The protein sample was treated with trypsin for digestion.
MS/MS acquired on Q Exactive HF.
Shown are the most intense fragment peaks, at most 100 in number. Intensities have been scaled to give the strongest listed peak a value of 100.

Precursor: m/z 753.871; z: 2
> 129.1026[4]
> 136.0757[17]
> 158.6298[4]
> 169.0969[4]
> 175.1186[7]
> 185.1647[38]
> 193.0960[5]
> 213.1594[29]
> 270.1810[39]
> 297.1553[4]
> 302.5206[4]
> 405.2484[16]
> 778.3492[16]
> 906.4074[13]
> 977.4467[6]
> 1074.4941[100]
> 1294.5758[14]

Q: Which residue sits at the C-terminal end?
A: Arginine, i.e. R.

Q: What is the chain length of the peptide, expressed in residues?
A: A total of 14 residues.

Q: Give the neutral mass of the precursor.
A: (m/z − 1.00728) × 2 = 1505.727 Da.

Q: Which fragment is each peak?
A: 175.1186 y_1 +R; 778.3492 y_7; 906.4074 y_8 +Q; 977.4467 y_9 +A; 1074.4941 y_10 +P; 1294.5758 y_12 +GY; 213.1594 b_2 +LV; 270.1810 b_3 +G; 185.1647 a_2; 169.0969 int(PA); 297.1553 int(PAQ); 136.0757 imm Y

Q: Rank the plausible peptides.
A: LVGYPAQGWSGSER (almost certain)

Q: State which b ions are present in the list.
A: b2 and b3.